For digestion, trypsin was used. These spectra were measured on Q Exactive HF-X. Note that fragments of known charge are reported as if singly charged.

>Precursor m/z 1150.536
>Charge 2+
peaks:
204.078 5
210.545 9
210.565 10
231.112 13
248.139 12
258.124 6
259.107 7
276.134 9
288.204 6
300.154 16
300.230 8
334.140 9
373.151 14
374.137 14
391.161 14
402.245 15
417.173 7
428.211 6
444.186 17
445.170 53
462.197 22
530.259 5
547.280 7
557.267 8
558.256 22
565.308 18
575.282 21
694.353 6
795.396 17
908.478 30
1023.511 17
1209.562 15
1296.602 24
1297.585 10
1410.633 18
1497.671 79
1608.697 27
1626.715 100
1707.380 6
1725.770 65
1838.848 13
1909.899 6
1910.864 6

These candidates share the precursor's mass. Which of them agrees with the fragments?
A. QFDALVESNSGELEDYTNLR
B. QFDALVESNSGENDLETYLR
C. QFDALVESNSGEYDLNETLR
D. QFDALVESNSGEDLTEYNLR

Option D. Counting the matched b and y ions gives 15 for A, 14 for B, 14 for C and 19 for D.

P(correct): 0.99
Fragment annotation:
ion	m/z
y2	288.204
y3	402.245
y4	565.308
y5	694.353
y6	795.396
y7	908.478
y8	1023.511
y10	1209.562
y11	1296.602
y12	1410.633
y13	1497.671
y14	1626.715
y15	1725.770
y16	1838.848
y17	1909.899
b2	276.134
b3	391.161
b4	462.197
b5	575.282
y14-H2O	1608.697
b2-H2O	258.124
b2-NH3	259.107
b3-H2O	373.151
b3-NH3	374.137
b4-H2O	444.186
b4-NH3	445.170
b5-H2O	557.267
b5-NH3	558.256
a2	248.139
int(DAL)	300.154
int(FDA)	334.140